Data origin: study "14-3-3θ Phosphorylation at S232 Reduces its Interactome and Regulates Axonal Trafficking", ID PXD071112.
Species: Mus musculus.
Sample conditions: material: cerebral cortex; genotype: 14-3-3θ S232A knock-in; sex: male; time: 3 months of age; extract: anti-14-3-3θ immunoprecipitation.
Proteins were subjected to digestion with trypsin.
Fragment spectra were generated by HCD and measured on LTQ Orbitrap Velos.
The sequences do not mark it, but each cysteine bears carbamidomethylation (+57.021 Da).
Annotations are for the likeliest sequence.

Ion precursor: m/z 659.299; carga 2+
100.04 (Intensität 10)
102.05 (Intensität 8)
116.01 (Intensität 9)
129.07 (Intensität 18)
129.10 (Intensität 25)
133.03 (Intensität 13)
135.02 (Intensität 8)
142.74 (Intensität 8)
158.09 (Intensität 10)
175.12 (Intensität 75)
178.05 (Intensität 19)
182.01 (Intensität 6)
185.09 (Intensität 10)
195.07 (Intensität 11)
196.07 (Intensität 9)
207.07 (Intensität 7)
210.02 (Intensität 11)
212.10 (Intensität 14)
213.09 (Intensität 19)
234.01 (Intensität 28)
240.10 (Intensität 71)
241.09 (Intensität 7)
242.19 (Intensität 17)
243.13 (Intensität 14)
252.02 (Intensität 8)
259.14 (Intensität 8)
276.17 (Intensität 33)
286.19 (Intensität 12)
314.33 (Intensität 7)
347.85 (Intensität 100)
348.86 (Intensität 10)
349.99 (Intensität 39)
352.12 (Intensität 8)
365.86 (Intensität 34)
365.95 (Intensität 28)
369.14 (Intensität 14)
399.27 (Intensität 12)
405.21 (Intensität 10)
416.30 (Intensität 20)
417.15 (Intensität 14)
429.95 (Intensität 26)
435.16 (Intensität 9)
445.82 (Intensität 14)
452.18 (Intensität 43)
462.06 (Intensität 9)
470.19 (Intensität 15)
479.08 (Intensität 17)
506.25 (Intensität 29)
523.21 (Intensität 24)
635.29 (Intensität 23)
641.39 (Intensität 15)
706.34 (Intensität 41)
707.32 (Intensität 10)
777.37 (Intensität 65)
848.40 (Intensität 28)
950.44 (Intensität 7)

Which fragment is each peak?
102.05 immonium E, 158.09 y1-NH3, 175.12 y1, 212.10 a2, 240.10 b2, 259.14 y2-NH3, 276.17 y2, 369.14 b3, 405.21 y3, 452.18 b4-H2O, 470.19 b4, 506.25 y4, 523.21 b5-H2O, 635.29 y5, 706.34 y6, 777.37 y7, 848.40 y8

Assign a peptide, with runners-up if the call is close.
(-17.03)-QQETAAAETETR, confident, 99%

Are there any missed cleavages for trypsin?
There are none.

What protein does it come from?
Neurosecretory protein VGF (Vgf, Q0VGU4), residues 180 to 191.

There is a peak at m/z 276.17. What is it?
m/z 276.17 represents y2, namely the last 2 residues (TR), charge 1+.